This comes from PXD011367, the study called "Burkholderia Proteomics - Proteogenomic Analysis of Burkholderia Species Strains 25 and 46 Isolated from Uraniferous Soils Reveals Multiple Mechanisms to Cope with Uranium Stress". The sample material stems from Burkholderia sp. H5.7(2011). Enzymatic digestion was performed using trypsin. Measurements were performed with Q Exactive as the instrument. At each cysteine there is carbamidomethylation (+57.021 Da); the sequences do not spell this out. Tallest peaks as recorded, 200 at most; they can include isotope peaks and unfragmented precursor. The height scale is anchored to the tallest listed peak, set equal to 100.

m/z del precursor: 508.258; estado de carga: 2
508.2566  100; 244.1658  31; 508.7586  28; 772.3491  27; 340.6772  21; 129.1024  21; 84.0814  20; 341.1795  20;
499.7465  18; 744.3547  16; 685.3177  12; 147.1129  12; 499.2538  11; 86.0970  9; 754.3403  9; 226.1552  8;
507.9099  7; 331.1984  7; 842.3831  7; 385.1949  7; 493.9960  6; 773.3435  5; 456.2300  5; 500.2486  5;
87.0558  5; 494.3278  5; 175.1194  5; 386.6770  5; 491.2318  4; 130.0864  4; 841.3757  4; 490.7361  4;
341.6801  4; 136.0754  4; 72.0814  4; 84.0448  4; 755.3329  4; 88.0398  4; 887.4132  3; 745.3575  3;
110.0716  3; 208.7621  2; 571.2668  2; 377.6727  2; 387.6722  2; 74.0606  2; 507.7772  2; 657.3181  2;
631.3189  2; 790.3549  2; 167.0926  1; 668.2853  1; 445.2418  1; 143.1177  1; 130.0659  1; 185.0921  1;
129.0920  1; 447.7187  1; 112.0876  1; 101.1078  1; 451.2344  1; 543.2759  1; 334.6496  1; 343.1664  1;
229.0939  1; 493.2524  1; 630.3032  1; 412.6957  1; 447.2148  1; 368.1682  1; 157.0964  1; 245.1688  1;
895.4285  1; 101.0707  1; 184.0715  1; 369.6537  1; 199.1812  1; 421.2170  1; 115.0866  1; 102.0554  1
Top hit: NNRWNSPK
P(correct): 0.99
Modified residues: none | Monoisotopic mass: 1014.4995 Da | Intensity explained: 71% | Bonds covered: 7 of 7 | Observed mass: 1014.501 Da
Peaks accounted for: 84.0814: imm(K-NH3) | 87.0558: a1 | 101.1078: imm(K) | 112.0876: imm(R-NH3) | 129.1024: y1-H2O | 130.0864: y1-NH3 | 147.1129: y1 | 157.0964: SP-CO internal | 185.0921: SP internal | 226.1552: y2-H2O | 229.0939: b2 | 244.1658: y2 | 245.1688: y2 13C | 331.1984: y3 | 334.6496: b5-NH3 2+ | 343.1664: b5 2+ | 368.1682: b3-NH3 | 377.6727: b6-H2O 2+ | 385.1949: b3 | 386.6770: b6 2+ | 445.2418: y4 | 451.2344: y7 2+ | 499.2538: p-H2O 2+ | 499.7465: p-NH3 2+ | 500.2486: p-NH3 2+ 13C | 508.2566: p 2+ | 508.7586: p 2+ 13C | 543.2759: a4 | 571.2668: b4 | 631.3189: y5 | 657.3181: a5 | 668.2853: b5-NH3 | 685.3177: b5 | 744.3547: a6 | 745.3575: a6 13C | 754.3403: b6-H2O | 755.3329: b6-NH3 | 772.3491: b6